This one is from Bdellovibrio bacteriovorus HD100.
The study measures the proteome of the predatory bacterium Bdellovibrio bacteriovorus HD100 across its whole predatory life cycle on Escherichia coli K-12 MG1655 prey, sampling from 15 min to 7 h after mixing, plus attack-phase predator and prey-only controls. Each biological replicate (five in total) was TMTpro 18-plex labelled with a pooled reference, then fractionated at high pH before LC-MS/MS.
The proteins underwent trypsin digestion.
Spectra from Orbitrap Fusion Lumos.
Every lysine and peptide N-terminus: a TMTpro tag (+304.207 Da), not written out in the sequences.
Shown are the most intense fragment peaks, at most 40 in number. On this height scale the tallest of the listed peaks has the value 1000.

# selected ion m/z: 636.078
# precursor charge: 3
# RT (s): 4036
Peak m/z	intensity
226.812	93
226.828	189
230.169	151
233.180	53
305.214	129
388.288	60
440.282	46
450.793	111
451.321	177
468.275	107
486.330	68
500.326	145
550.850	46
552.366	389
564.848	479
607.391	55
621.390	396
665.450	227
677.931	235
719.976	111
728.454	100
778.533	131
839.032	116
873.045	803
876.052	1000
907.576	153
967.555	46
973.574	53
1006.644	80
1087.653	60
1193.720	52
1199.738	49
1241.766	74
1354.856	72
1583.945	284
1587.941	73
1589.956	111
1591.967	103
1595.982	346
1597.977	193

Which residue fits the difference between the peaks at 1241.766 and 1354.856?
Subtraction gives 113.090, which matches the residue mass of leucine or isoleucine (L/I) (113.084).

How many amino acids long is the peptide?
8 residues long.

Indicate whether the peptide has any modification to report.
None.

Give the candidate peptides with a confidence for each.
YKVELITK [0.99]

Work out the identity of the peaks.
451.321 y1; 552.366 y2; 665.450 y3; 778.533 y4; 907.576 y5; 1006.644 y6; 719.976 y7++; 468.275 b1; 450.793 b2++; 500.326 b3++; 564.848 b4++; 1241.766 b5; 621.390 b5++; 1354.856 b6; 677.931 b6++; 728.454 b7++; 440.282 a1; 305.214 cleaved tag